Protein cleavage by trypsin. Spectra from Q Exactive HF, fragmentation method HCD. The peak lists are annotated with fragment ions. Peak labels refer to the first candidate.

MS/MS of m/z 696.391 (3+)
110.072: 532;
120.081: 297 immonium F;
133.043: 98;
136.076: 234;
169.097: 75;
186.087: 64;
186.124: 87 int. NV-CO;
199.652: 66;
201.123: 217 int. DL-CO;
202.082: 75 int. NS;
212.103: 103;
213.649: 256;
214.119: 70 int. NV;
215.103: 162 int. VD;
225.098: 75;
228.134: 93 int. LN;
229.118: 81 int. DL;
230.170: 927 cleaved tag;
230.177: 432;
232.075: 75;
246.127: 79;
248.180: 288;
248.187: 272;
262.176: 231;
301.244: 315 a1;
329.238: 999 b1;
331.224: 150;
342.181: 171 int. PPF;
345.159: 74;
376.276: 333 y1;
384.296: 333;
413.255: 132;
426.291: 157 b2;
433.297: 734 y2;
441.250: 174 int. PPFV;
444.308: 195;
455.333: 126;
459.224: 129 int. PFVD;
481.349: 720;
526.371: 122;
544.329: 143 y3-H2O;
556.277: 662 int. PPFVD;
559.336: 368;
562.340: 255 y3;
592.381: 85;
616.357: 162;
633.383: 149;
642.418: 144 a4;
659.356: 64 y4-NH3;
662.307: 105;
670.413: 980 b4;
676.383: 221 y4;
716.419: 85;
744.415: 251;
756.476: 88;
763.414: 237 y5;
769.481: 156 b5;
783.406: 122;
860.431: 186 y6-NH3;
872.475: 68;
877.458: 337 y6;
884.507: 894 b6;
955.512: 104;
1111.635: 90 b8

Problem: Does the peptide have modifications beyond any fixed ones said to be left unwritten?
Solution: Yes, modified as follows: a TMT 6/10/11-plex tag on the N-terminus and a TMT 6/10/11-plex tag on K15.

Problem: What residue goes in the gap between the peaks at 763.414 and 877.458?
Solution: Here the gap is 114.044, a match for asparagine (N) with its residue mass of 114.043.

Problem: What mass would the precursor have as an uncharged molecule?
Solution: (m/z − 1.00728) × 3 = 2086.151 Da.

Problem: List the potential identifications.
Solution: [TMT6plex]-VPPFVDLNVNSNEGK[TMT6plex] (confident, 99%)

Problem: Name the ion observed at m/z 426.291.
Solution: Identity of m/z 426.291: b2 - the first 2 residues (VP), charge 1+.